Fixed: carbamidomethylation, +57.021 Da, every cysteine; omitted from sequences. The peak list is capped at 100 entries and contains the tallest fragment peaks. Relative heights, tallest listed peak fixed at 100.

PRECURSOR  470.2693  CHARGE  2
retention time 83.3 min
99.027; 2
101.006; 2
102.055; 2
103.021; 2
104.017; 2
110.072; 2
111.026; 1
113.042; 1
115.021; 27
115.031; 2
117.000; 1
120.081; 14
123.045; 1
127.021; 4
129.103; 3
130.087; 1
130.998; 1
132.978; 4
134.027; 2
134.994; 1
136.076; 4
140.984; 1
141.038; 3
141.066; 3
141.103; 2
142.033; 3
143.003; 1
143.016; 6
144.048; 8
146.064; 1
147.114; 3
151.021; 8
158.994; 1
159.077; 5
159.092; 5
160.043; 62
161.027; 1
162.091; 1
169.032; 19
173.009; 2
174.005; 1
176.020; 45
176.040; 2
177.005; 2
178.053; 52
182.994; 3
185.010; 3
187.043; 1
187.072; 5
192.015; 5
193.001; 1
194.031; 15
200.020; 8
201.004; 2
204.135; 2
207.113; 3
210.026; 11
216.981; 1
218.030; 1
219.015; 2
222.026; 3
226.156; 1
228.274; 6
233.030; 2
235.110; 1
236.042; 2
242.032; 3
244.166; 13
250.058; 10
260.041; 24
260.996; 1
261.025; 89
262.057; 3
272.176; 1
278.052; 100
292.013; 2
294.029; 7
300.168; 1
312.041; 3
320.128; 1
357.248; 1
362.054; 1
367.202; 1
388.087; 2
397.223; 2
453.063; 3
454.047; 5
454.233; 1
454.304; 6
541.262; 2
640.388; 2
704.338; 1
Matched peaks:
147.114 → y(1) +K
244.166 → y(2) +P
357.248 → y(3) +L
454.304 → y(4) +P
640.388 → y(5) +W
187.072 → b(2) +GE
129.103 → y(1)-H2O
130.087 → y(1)-NH3
226.156 → y(2)-H2O
159.077 → a(2)
102.055 → imm(E)
159.092 → imm(W)
Top candidate: GELWPLPK, high, 90%
Mods: none | Chemical formula: C46H70N10O11 | Theoretical neutral mass: 938.5226 Da | Mass error: +1.6 ppm | Share of listed intensity explained: 7% | Cleavages seen: 6 of 7

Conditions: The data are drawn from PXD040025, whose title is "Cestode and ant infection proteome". Material from Temnothorax nylanderi was analysed. The study asks how the cestode Anomotaenia brevis changes its ant intermediate host Temnothorax nylanderi, which lives longer and changes behaviour and colour when infected. Haemolymph proteomes of infected ants and uninfected ants were compared to find parasite-secreted proteins and shifts in host proteins. Proteins were digested with trypsin. Fragmentation by HCD; spectra measured on Q Exactive HF.